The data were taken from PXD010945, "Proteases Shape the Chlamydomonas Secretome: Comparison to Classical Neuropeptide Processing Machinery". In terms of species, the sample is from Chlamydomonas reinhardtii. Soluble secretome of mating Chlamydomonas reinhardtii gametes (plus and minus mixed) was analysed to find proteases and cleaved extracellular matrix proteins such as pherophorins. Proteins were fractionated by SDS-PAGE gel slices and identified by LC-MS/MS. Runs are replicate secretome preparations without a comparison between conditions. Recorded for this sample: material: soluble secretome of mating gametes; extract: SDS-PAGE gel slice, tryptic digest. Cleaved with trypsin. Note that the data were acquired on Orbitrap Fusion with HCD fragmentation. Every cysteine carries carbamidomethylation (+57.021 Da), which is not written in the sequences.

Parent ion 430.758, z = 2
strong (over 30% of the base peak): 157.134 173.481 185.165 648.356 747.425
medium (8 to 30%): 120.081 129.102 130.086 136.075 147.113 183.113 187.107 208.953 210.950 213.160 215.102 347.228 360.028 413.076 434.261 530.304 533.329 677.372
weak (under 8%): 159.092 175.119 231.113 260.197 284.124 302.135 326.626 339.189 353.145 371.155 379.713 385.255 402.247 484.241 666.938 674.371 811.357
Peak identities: y1 (147.113), y2 (260.197), y3 (347.228), y4 (434.261), y5 (533.329), y6 (648.356), y7 (747.425), b2 (213.160), y1-H2O (129.102), y1-NH3 (130.086), a2 (185.165), int DVS-H2O (284.124), int DVS (302.135)
Peptide: IVDVSSIK [0.99]
Elemental formula: C38H69N9O13; Intensity explained: 43%; Backbone bonds with an ion: 7 of 7; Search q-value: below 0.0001; Source protein: Exonuclease domain-containing protein (CHLRE_10g425800v5, A0A2K3D9I5); Residues: 180-187; Protein's organism: Chlamydomonas reinhardtii; Precursor neutral mass: 859.501 Da; Stretches of unproven order: none